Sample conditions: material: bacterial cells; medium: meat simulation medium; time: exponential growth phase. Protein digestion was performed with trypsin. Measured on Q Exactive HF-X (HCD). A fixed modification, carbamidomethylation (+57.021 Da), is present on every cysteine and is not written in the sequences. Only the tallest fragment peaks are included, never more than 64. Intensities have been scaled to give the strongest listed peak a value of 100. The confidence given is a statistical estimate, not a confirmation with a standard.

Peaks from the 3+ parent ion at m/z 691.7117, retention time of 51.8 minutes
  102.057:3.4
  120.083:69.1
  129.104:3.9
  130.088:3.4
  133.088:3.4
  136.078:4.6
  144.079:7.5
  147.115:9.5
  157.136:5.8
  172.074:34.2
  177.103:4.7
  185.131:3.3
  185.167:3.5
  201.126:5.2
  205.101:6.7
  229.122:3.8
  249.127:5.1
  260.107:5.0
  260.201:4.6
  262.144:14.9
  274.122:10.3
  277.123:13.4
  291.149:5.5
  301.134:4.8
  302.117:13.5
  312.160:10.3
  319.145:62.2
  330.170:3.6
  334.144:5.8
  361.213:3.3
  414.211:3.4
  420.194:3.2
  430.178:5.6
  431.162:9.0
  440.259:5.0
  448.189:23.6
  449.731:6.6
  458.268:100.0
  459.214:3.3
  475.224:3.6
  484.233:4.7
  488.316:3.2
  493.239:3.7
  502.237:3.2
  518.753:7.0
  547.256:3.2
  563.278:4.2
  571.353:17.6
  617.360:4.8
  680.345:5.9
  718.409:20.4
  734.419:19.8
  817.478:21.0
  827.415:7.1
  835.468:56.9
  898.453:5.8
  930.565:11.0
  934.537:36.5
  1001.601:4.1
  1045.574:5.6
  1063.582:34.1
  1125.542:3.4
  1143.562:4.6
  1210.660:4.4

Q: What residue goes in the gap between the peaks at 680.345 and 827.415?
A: The match is phenylalanine (F): gap 147.070, residue mass 147.068.

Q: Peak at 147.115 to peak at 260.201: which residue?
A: Spacing 113.086 -> leucine or isoleucine (L/I), residue mass 113.084.

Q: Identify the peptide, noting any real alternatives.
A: VVHGGETFASSALVTEEVLK, probability 99%

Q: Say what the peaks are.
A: 102.057 is imm E, 120.083 is imm F, 129.104 is y1-H2O, 130.088 is y1-NH3, 147.115 is y1, 260.201 is y2, 312.160 is internal VTE-H2O, 330.170 is internal VTE, 414.211 is b8++, 449.731 is b9++, 459.214 is internal VTEE, 488.316 is y4, 563.278 is b12-H2O++, 617.360 is y5, 680.345 is b7, 718.409 is y6, 817.478 is y7, 827.415 is b8, 898.453 is b9, 930.565 is y8, 1001.601 is y9, 1125.542 is b12-H2O, 1143.562 is b12
Likely co-fragmented peptide: NGFEVTYLPVDK, charge 2, m/z 691.36; its peaks: 172.074 is b2, 262.144 is y2, 319.145 is b3, 361.213 is y3, 448.189 is b4, 458.268 is y4, 547.256 is b5, 571.353 is y5, 734.419 is y6, 835.468 is y7, 934.537 is y8, 1063.582 is y9, 1210.660 is y10